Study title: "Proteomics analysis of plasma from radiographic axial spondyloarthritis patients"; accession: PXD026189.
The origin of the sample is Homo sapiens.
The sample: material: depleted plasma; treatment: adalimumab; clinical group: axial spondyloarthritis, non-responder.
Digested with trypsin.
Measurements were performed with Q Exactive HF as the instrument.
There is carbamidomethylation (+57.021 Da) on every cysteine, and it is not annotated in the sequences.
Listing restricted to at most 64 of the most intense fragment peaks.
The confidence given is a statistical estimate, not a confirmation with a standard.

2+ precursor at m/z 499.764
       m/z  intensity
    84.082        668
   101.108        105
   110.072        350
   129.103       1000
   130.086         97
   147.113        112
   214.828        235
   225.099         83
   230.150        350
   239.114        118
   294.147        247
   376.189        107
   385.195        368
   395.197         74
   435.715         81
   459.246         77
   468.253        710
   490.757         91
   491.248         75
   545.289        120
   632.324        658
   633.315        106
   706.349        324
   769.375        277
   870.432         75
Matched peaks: 545.289 [y4+]; 632.324 [y5+]; 769.375 [y6+]; 385.195 [y6++]; 870.432 [y7+]; 435.715 [y7++]; 230.150 [b2+]; 376.189 [y6-H2O++]; 101.108 [a1+]; 490.757 [p-H2O++]; 491.248 [p-NH3++]; 225.099 [int. HS]; 239.114 [int. TH]; 84.082 [imm K-NH3]; 110.072 [imm H]
Best hit: KTHSLCPR
Confidence: 0.99
PTMs: only the fixed ones; Calculated mass: 997.5127 Da; Matched intensity: 54%; Backbone bonds with an ion: 4 of 7; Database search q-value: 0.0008; Protein: Apolipoprotein C-IV (APOC4, P55056); Position in protein: 111-118; Species: Homo sapiens